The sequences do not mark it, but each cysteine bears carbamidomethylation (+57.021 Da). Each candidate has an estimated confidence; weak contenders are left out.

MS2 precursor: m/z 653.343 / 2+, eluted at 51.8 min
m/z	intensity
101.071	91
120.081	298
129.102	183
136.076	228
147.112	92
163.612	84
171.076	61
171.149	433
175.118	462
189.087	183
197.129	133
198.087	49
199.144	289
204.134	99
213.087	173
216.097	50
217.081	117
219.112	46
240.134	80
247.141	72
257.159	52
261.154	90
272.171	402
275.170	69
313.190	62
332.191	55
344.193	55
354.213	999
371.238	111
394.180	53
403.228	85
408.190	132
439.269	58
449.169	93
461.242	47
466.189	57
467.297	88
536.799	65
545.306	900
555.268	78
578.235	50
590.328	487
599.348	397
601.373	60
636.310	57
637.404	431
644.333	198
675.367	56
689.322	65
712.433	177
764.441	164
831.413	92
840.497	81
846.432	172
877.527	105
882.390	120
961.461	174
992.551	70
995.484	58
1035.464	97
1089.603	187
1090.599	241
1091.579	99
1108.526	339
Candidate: QSSYQLPVAQGK
Match confidence: high
Elemental formula: C57H92N16O19 | Calculated monoisotopic mass: 1304.6725 Da | Bond coverage: 8 of 11
Peak labels: 101.071 a1, 129.102 y1-H2O, 136.076 imm Y, 147.112 y1, 198.087 b2-H2O, 204.134 y2, 216.097 b2, 332.191 y3, 403.228 y4, 449.169 b4-NH3, 466.189 b4, 536.799 y10-H2O 2+, 599.348 y6, 644.333 prec-H2O 2+, 689.322 b6-H2O, 712.433 y7, 840.497 y8, 1090.599 y10

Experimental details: Digested with trypsin. The spectra come from Orbitrap Exploris 480, and fragmentation was by HCD.